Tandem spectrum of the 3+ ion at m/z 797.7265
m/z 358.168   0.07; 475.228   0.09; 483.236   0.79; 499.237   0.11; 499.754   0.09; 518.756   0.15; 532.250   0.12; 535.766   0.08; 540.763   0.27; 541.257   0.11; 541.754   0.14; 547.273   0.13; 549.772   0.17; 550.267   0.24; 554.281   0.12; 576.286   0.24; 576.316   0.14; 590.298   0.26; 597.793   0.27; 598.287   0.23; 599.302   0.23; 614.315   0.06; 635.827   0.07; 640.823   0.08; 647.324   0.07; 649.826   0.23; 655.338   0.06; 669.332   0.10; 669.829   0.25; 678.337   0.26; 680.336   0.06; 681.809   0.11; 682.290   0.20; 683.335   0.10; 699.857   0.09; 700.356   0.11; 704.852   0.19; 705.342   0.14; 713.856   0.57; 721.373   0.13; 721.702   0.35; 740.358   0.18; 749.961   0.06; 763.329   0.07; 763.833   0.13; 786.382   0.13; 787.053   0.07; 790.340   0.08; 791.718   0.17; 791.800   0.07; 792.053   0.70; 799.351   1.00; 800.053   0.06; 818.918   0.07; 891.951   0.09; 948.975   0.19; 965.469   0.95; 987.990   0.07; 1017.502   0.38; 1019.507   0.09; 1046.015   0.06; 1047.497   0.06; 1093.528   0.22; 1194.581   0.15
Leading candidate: NDKHNFQLTVTGAPQWHNQR 0.99
Modified residues: none
Molecular formula: C104H155N35O31
Calculated monoisotopic mass: 2390.1628 Da
Precursor mass error: -2.2 ppm
Explained intensity: 62%
Bond coverage: 12 of 19
Observed mass: 2390.158 Da
Peak identities: 358.17 -> b_3, 483.24 -> y_7^2, 518.76 -> y_8^2, 540.76 -> b_9-H2O^2, 541.26 -> b_9-NH3^2, 547.27 -> y_9^2, 549.77 -> b_9^2, 554.28 -> y_4, 590.30 -> b_10-H2O^2, 597.79 -> y_10^2, 599.30 -> b_10^2, 640.82 -> b_11-H2O^2, 647.32 -> y_11^2, 649.83 -> b_11^2, 669.33 -> b_12-H2O^2, 669.83 -> b_12-NH3^2, 678.34 -> b_12^2, 704.85 -> b_13-H2O^2, 705.34 -> b_13-NH3^2, 713.86 -> b_13^2, 721.37 -> y_18^3, 740.36 -> y_5, 791.72 -> p-H2O^3, 792.05 -> p-NH3^3, 891.95 -> y_15^2, 948.98 -> y_16^2, 965.47 -> y_7, 987.99 -> b_17^2, 1017.50 -> y_17^2, 1093.53 -> y_9, 1194.58 -> y_10

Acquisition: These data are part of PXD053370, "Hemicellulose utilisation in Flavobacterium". Sample from Flavobacterium sp. F52. Whole-cell proteomics of Flavobacterium strains grown on xyloglucan versus glucose as sole carbon source to identify the machinery for xyloglucan utilisation. Triplicate cultures were compared by label-free quantification, revealing an induced polysaccharide utilisation locus (XyGUL). The protease here was trypsin. The spectra were recorded on Orbitrap Fusion.